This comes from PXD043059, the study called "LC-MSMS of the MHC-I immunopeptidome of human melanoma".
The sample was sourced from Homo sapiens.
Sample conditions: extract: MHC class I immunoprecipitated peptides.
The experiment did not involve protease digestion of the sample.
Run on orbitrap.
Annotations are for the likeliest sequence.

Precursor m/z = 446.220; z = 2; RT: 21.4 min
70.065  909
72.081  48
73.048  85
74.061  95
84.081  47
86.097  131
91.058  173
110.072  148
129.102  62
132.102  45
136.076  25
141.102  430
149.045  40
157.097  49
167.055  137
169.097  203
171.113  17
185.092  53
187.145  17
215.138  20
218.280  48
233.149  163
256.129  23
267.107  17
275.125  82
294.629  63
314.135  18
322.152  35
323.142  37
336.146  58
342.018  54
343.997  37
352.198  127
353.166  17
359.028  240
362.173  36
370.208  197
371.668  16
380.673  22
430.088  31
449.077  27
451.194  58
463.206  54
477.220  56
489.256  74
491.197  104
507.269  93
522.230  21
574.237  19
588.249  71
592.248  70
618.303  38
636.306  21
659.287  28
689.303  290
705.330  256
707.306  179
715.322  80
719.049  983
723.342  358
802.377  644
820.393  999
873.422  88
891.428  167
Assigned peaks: P immonium = 70.07, T immonium = 74.06, L/I immonium = 86.10, H immonium = 110.07, y_1 = 132.10, a_2 = 141.10, int PS-CO = 157.10, b_2 = 169.10, int PS = 185.09, y_2-H2O = 215.14, y_2 = 233.15, b_3 = 256.13, int EH = 267.11, int HH = 275.13, int PSE = 314.14, y_3-H2O = 352.20, y_6-H2O(2+) = 353.17, y_6(2+) = 362.17, y_3 = 370.21, b_7-H2O(2+) = 371.67, b_7(2+) = 380.67, int PSEH = 451.19, y_4-H2O = 489.26, int SEHH = 491.20, y_4 = 507.27, b_5 = 522.23, int PSEHH = 588.25, y_5-H2O = 618.30, y_5 = 636.31, b_6 = 659.29, int PSEHHT = 689.30, y_6-H2O = 705.33, y_6 = 723.34, y_7-H2O = 802.38, y_7 = 820.39, precursor = 891.43
Peptide: APSEHHTL
Probability: 99%
Other possibilities: n/a
Modified residues: none
Formula: C38H58N12O13
Cleavages seen: 7 of 7
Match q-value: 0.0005
Species: Homo sapiens
Precursor neutral mass: 890.425 Da